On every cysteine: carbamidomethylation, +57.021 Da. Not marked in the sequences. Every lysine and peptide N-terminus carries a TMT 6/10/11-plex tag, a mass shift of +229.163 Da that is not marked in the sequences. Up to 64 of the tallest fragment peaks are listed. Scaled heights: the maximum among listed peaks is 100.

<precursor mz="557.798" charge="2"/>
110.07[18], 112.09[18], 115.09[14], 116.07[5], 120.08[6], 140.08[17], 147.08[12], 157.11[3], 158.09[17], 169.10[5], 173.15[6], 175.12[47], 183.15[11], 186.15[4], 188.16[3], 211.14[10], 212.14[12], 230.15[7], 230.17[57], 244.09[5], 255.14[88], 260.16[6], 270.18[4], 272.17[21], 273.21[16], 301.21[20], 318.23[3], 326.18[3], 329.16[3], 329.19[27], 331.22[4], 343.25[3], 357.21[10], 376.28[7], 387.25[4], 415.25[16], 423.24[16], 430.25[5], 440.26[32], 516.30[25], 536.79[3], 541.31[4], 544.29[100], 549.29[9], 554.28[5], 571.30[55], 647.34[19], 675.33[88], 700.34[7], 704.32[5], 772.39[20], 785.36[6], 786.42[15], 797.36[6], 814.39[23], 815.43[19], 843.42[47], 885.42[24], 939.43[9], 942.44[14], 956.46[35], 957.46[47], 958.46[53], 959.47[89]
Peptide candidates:
- ANEMPAPR, firm
Modified residues: only the fixed ones
Backbone bonds with an ion: 7 of 7
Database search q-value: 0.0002
Protein match: Sulfotransferase 1C2 (Sult1c2, Q9D939)
Position in protein: 97-104
Precursor neutral mass: 1113.581 Da
Order not fixed by the main ion series: none
Identified fragments: 175.12 [y1], 272.17 [y2], 440.26 [y4], 571.30 [y5], 700.34 [y6], 814.39 [y7], 301.21 [b1], 415.25 [b2], 544.29 [b3], 675.33 [b4], 772.39 [b5], 843.42 [b6], 157.11 [y1-H2O], 158.09 [y1-NH3], 255.14 [y2-NH3], 326.18 [y3-NH3], 423.24 [y4-NH3], 554.28 [y5-NH3], 797.36 [y7-NH3], 273.21 [a1], 387.25 [a2], 516.30 [a3], 647.34 [a4], 815.43 [a6], 549.29 [precursor-NH3(2+)], 169.10 [int. PA], 244.09 [int. NE], 112.09 [imm(R-NH3)], 230.17 [tag ion]

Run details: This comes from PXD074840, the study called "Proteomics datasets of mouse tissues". The biological material was derived from Mus musculus. Tissue lysis in RIPA, acetone precipitation, trypsin digestion, TMT11plex labelling, ZIC-HILIC glycopeptide enrichment; Vanquish Neo nanoLC, Orbitrap Exploris 240, DDA stepped HCD. Experimental condition: strain: C57BL/6N; sex: male and female mixed in TMT set. Enzyme used for proteolysis: trypsin. The mass spectrometer used was Orbitrap Exploris 240, with HCD as the fragmentation method.